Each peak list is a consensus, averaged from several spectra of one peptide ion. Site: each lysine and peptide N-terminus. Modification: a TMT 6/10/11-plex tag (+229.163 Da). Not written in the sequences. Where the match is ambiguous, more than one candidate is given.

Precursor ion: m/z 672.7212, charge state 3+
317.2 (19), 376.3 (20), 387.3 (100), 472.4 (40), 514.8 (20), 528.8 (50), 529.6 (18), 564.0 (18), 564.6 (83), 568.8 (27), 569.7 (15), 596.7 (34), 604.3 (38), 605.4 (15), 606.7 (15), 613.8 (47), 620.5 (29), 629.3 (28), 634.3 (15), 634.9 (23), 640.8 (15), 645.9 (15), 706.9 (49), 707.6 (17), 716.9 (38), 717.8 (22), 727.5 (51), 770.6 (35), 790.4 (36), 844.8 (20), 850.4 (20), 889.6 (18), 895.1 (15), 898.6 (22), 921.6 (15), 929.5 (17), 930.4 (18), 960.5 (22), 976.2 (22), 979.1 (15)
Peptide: KADIGIAVADATDAAR
Est. probability: 0.99
Mods: only the fixed ones; Molecular formula: C81[13C]8H152N22[15N]2O28; Matched intensity: 49%; Residues whose order the peaks leave open: K1-D3, I4-G5, A9-D10, A11-D13
Interpreted peaks:
ion	m/z
y3	317.2
b3++	387.3
b5++	472.4
b6++	528.8
b7++	564.6
y6	604.3
y6 isotope	605.4
b8++	613.8
b10++	706.9
y8	790.4
b13++	850.4
y9	889.6
b15++	921.6
y10	960.5

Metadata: The sample material stems from Zea mays. Spectra were acquired by CID fragmentation. Low-resolution MS/MS; allow 0.5 m/z on fragment masses.